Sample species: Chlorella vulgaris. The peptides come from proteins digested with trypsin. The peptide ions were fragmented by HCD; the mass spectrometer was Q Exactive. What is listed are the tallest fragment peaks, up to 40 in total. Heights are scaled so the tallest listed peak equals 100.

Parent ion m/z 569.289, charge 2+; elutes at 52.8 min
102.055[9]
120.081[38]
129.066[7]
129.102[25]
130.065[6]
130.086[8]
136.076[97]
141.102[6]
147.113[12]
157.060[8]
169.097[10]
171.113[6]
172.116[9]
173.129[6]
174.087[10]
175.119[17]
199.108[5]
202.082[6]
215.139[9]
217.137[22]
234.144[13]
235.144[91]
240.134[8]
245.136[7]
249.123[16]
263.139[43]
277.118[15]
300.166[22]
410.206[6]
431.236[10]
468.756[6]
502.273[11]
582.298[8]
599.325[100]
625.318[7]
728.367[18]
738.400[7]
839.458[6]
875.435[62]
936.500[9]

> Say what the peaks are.
E immonium (102.055), F immonium (120.081), Y immonium (136.076), int PA-CO (141.102), int PA (169.097), y_1 (175.119), a_2 (235.144), int PAA (240.134), int FE-CO (249.123), b_2 (263.139), int FE (277.118), y_6^2+ (300.166), b_3 (410.206), y_4 (431.236), y_5 (502.273), y_6-NH3 (582.298), y_6 (599.325), y_7 (728.367), y_8 (875.435)

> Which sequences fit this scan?
YVFEPAAANR
How sure: almost certain, 99%

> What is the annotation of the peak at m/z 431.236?
m/z: 431.236 | Ion: y_4 | Description: the last 4 residues (AANR), charge 1+

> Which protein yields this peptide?
RmlD-like substrate binding domain-containing protein (D9Q98_005340, A0A9D4TLT2), residues 289 to 298.

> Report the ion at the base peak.
That's y_6 at m/z 599.325, in other words the last 6 residues (PAAANR), charge 1+.

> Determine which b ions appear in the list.
b2 and b3.